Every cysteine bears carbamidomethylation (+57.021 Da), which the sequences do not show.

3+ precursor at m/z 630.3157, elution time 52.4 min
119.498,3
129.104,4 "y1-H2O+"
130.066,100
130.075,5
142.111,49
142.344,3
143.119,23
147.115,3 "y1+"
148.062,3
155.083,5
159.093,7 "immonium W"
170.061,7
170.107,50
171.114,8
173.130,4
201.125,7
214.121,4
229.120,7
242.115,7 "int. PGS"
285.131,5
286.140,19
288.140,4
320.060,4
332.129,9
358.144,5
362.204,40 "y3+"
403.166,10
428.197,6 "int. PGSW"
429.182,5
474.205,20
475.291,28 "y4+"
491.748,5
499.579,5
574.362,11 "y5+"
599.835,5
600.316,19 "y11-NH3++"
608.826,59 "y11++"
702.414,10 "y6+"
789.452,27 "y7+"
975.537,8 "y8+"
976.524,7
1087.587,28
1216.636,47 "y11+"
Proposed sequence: [+43.0058]-VDLCAAPGSWSQVLSQK
Estimated confidence: confident
Formula: C81H129N23O27S | Monoisotopic mass: 1887.9149 Da | Precursor error: +5.5 ppm | Intensity explained: 40% | Protein: tRNA (cytidine(32)/guanosine(34)-2'-O)-methyltransferase (FTSJ1, Q9UET6) | Position in protein: 46-62 | Organism: Homo sapiens | Neutral mass: 1887.925 Da | Residues the ladder does not order: V1-A6, P7-S9, S15-Q16

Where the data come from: Sample species: Homo sapiens. These are HCD spectra.